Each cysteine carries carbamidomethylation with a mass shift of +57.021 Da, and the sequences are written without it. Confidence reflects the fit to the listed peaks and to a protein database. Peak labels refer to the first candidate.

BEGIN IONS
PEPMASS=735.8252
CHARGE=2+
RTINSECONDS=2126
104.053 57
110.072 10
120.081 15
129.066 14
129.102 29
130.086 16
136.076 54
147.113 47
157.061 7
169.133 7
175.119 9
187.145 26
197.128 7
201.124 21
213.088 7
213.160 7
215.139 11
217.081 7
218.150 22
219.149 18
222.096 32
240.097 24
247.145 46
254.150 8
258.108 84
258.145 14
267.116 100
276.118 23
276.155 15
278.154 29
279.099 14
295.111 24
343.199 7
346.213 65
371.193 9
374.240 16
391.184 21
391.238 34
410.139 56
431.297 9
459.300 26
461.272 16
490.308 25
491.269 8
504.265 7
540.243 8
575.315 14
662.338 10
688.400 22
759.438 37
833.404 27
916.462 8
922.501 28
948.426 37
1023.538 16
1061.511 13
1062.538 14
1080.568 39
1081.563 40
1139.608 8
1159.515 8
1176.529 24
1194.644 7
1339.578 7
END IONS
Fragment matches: 147.113 [y1], 276.155 [y2], 391.184 [y3], 504.265 [y4], 662.338 [y6], 833.404 [y8], 948.426 [y9], 1061.511 [y10], 1176.529 [y11], 295.111 [b2], 410.139 [b3], 129.102 [y1-H2O], 130.086 [y1-NH3], 258.145 [y2-H2O], 1159.515 [y11-NH3], 267.116 [a2], 104.053 [immonium M], 136.076 [immonium Y]
Match: MYDIDGNGTIDEK
Conf.: 99%
PTMs: none; Formula: C61H95N15O25S; Monoisotopic mass: 1469.6344 Da; Error: +1.0 ppm; Intensity explained: 38%; Cleavages seen: 9 of 12; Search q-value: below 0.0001
Apparently also in the isolation window: SSTLGTYALNSGVAK (2+, m/z 734.89): 218.150 [y2], 276.118 [b3], 374.240 [y4], 461.272 [y5], 575.315 [y6], 688.400 [y7], 759.438 [y8], 922.501 [y9], 1080.568 [y11]

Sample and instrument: Proteins were digested with trypsin. Fragmentation technique: HCD.